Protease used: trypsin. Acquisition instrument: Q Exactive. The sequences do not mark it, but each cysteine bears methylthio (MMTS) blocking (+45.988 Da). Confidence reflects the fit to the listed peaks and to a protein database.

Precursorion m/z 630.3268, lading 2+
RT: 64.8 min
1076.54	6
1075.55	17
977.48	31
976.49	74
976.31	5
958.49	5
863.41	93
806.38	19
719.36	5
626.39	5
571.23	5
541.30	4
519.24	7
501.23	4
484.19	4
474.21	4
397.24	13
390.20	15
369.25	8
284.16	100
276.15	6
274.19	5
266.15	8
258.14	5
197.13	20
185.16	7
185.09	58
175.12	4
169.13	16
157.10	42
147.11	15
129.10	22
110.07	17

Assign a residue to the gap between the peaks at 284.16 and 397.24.
The gap equals 113.08 and corresponds to leucine or isoleucine (L/I), which has a residue mass of 113.08.

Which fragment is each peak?
147.11: y1 +K, 276.15: y2 +E, 390.20: y3 +N, 519.24: y4 +E, 719.36: y6 +SL, 806.38: y7 +S, 863.41: y8 +G, 976.49: y9 +I, 1075.55: y10 +V, 185.09: b2 +SP, 284.16: b3 +V, 397.24: b4 +I, 129.10: y1-18, 258.14: y2-18, 501.23: y4-18, 958.49: y9-18, 266.15: b3-18, 157.10: a2, 369.25: a4, 169.13: int. PV-28, 197.13: int. PV

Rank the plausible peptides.
SPVIGSSLENEK
Probability: 0.99

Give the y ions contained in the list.
y1, y2, y3, y4, y6, y7, y8, y9 and y10.

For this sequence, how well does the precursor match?
By calculation the m/z is 630.3275, which means an error of -1.1 ppm.

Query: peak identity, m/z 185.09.
The identity of the m/z 185.09 peak is b2: the first 2 residues (SP), charge 1+.